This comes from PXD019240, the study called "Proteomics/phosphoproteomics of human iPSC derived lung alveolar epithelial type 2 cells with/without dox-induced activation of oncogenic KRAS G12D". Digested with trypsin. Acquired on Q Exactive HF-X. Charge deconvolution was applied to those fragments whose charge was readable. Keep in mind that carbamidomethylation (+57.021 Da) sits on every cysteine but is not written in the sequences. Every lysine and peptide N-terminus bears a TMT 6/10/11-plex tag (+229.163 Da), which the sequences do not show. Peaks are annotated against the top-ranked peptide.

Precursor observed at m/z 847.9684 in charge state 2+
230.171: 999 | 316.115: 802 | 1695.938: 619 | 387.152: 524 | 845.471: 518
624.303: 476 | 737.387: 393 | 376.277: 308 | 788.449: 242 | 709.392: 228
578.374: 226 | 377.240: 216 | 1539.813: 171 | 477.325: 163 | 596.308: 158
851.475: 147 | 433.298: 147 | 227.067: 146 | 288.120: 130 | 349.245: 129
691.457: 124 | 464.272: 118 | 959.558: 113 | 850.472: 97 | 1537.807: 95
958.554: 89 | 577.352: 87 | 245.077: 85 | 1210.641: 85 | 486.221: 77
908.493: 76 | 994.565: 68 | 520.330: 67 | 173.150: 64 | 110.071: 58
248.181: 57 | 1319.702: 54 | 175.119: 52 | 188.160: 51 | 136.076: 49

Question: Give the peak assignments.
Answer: 376.277 is y1 | 433.298 is y2 | 520.330 is y3 | 577.352 is y4 | 788.449 is y6 | 845.471 is y7 | 958.554 is y8 | 377.240 is b1 | 464.272 is b2 | 624.303 is b3 | 737.387 is b4 | 850.472 is b5 | 349.245 is a1 | 596.308 is a3 | 709.392 is a4 | 230.171 is tag ion

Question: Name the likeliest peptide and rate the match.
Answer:
* FSCIIGPNGSGK [99%]

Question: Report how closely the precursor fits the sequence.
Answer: Taking 847.9686 as the calculated m/z, the error equals -0.3 ppm.

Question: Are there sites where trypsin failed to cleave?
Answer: Missed sites: 0.

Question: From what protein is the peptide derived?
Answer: Structural maintenance of chromosomes protein 4 (SMC4, Q9NTJ3), residues 108 to 119.

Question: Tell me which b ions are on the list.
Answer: b1, b2, b3, b4 and b5.